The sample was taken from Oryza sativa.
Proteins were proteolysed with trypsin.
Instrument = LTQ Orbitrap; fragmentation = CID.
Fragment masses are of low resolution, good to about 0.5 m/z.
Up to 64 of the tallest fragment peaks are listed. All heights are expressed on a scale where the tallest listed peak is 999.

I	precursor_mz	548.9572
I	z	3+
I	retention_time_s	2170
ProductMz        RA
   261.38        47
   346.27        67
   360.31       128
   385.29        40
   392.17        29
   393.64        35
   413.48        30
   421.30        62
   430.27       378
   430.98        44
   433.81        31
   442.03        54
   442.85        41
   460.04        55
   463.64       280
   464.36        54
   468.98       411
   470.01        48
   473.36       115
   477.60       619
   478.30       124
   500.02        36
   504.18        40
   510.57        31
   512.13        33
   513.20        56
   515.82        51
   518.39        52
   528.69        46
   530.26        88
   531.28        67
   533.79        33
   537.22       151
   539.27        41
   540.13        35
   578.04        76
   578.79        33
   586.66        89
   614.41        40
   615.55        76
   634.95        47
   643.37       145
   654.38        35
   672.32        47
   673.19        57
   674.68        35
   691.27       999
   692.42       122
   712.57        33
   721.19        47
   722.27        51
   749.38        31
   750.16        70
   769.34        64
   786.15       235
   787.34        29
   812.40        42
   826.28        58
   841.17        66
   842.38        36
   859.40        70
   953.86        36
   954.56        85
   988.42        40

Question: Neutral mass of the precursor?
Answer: From (m/z − 1.00728) × 3 we get 1643.850 Da.

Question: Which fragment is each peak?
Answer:
m/z 360.31: y3
m/z 430.27: y8(2+)
m/z 468.98: b9-H2O(2+)
m/z 473.36: y4
m/z 477.60: b9(2+)
m/z 515.82: y10(2+)
m/z 586.66: b11(2+)
m/z 643.37: b12(2+)
m/z 654.38: b6-H2O
m/z 672.32: b6
m/z 691.27: y6
m/z 692.42: y6 isotope
m/z 859.40: y8
m/z 954.56: b9

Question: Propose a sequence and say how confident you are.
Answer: IKDEEGNPAFALVNK [confident, 99%]